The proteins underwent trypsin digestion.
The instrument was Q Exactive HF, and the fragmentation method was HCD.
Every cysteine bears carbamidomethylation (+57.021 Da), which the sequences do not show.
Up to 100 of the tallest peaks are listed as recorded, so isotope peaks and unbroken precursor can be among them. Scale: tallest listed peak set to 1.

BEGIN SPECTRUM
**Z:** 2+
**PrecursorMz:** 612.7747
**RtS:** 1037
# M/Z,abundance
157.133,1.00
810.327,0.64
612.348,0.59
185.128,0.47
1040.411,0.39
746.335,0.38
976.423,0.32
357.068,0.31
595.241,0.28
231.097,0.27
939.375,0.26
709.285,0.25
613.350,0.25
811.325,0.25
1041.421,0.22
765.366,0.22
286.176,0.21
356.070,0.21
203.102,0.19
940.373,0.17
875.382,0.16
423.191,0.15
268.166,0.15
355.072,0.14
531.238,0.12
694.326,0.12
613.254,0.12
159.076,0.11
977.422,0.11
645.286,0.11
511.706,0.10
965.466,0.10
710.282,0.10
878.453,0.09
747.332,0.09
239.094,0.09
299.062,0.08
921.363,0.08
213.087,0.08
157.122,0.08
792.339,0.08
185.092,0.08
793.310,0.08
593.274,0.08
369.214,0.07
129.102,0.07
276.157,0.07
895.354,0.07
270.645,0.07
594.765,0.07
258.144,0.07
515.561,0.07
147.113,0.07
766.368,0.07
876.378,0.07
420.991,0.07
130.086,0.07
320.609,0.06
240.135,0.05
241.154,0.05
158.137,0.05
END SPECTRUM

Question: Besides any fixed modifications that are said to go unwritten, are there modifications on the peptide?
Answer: Yes (oxidation on M9).

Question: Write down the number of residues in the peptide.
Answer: 11 residues.

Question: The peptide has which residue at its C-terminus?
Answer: Residue: lysine (K).

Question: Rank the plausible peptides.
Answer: ALTETNGDM[+15.9949]EK (confidence 99%)

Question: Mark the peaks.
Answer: y1-H2O 129.10, y1-NH3 130.09, y1 147.11, a2 157.13, a2 isotope 158.14, b2 185.13, internal TE-CO 203.10, internal TE-H2O 213.09, internal TE 231.10, y2-H2O 258.14, b3-H2O 268.17, y2 276.16, b3 286.18, y3 423.19, y9-H2O²⁺ 511.71, y5-CH4SO 531.24, y5 595.24, y6-CH4SO 645.29, y6 709.29, y6 isotope 710.28, y7-CH4SO 746.34, y7-CH4SO isotope 747.33, y7-NH3 793.31, y7 810.33, y7 isotope 811.33, y8-H2O 921.36, y8 939.38, y8 isotope 940.37, y9-CH4SO 976.42, y9-CH4SO isotope 977.42, y9 1040.41, y9 isotope 1041.42

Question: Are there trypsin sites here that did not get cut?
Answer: No site was missed.

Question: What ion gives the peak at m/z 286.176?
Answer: The ion b3 gives the peak at m/z 286.176; it corresponds to the first 3 residues (ALT), charge 1+.

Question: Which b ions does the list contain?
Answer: b2 and b3.